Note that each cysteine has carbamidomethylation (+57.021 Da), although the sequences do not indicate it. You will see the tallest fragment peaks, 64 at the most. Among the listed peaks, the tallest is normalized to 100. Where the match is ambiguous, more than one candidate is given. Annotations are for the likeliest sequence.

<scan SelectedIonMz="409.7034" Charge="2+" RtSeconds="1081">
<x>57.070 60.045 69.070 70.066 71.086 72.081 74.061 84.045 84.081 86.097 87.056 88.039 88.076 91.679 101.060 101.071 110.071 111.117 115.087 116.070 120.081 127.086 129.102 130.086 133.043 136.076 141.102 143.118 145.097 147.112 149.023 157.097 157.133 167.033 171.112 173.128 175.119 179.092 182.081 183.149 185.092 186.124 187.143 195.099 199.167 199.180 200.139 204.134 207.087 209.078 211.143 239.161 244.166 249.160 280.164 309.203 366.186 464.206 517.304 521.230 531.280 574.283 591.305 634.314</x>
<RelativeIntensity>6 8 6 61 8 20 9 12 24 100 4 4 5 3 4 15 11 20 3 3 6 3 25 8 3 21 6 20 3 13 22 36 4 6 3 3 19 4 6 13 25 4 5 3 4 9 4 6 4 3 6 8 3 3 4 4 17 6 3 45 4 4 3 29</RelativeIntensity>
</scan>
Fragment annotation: 175.119 [y1+] | 464.206 [y4+] | 521.230 [y5+] | 634.314 [y6+] | 366.186 [y7++] | 185.092 [b2+] | 280.164 [b3-H2O+] | 60.045 [a1+] | 157.097 [a2+] | 143.118 [internal-LG-CO] | 171.112 [internal-LG] | 183.149 [internal-PL-CO] | 211.143 [internal-PL] | 70.066 [imm(P)] | 86.097 [imm(L/I)] | 88.039 [imm(D)]
Leading candidate: SPLGSSDR, probability 99%
Modified residues: none
Calculated monoisotopic mass: 817.3930 Da
Error: -0.9 ppm
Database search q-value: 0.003
Termini: one end was not made by the enzyme
Order taken from the database: S5-D7

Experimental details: Recorded for this sample: genotype: wild type; material: liver. The enzyme used for digestion was trypsin. Fragmentation method: HCD.